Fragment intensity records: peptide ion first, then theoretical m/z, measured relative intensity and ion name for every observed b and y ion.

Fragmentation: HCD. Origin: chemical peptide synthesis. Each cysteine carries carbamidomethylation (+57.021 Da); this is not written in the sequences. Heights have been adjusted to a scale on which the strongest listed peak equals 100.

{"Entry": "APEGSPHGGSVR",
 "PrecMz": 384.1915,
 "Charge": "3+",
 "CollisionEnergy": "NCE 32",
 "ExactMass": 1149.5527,
 "peakList": [[853.427, 8, "y9+"], [709.374, 26, "y7+"], [612.321, 12, "y6+"], [491.739, 24, "y10++"], [475.262, 100, "y5+"], [427.217, 24, "y9++"], [355.191, 59, "y7++"], [306.664, 46, "y6++"], [175.119, 39, "y1+"], [169.097, 6, "b2+"]]}

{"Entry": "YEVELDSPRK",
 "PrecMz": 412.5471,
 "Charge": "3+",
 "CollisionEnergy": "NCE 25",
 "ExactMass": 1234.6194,
 "peakList": [[943.521, 1, "y8+"], [844.452, 13, "y7+"], [749.335, 1, "b6+"], [715.410, 27, "y6+"], [634.308, 1, "b5+"], [602.326, 27, "y5+"], [536.785, 48, "y9++"], [521.224, 4, "b4+"], [487.299, 26, "y4+"], [472.264, 100, "y8++"], [422.730, 27, "y7++"], [400.267, 13, "y3+"], [392.182, 4, "b3+"], [358.208, 21, "y6++"], [303.214, 1, "y2+"], [301.666, 3, "y5++"], [293.113, 34, "b2+"], [244.153, 25, "y4++"], [200.637, 2, "y3++"], [147.113, 1, "y1+"]]}

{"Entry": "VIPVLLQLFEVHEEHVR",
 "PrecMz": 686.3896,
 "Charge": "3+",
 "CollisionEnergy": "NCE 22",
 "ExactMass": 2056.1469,
 "peakList": [[1294.654, 1, "y10+"], [1181.570, 1, "y9+"], [923.005, 100, "y15++"], [905.459, 1, "y7+"], [874.478, 3, "y14++"], [824.944, 13, "y13++"], [806.390, 1, "y6+"], [768.402, 8, "y12++"], [711.860, 6, "y11++"], [669.331, 2, "y5+"], [647.831, 2, "y10++"], [635.449, 1, "b6+"], [591.289, 2, "y9++"], [522.365, 1, "b5+"], [517.754, 1, "y8++"], [453.233, 2, "y7++"], [411.246, 1, "y3+"], [409.281, 1, "b4+"], [403.699, 1, "y6++"], [310.213, 3, "b3+"], [213.160, 24, "b2+"], [175.119, 1, "y1+"]]}